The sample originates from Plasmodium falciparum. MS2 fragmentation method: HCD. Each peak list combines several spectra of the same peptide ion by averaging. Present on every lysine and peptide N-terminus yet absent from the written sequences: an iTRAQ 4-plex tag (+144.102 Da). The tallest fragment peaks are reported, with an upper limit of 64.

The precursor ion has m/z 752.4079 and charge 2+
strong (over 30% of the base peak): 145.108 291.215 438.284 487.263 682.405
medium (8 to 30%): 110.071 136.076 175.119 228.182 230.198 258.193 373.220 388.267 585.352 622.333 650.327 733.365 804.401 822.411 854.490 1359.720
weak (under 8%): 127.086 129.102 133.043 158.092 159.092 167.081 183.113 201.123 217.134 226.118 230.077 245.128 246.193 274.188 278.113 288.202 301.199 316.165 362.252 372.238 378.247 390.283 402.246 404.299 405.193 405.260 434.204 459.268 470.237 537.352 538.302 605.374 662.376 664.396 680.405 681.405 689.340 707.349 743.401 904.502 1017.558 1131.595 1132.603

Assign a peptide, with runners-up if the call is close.
LDNYTAPFFK
Match confidence: firm, 99%

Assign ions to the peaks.
Imm-Y	136.08
tag ion	145.11
int. PF-CO	217.13
int. DN	230.08
a1	230.20
int. PF	245.13
b1	258.19
y1-NH3	274.19
int. NY	278.11
y1	291.22
int. APF	316.17
b2	373.22
y2	438.28
a3	459.27
b3-NH3	470.24
b3	487.26
y3	585.35
a4	622.33
b4	650.33
y4-H2O	664.40
y4	682.41
b5-H2O	733.37
prec-H2O++	743.40
b6-H2O	804.40
b6	822.41
y6	854.49
y7	1017.56
y8	1131.60
y8 isotope	1132.60

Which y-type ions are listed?
y1, y2, y3, y4, y6, y7 and y8.

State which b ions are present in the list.
b1, b2, b3, b4 and b6.

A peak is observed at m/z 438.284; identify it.
Ion: y2. m/z: 438.284. Corresponds to the last 2 residues (FK), charge 1+.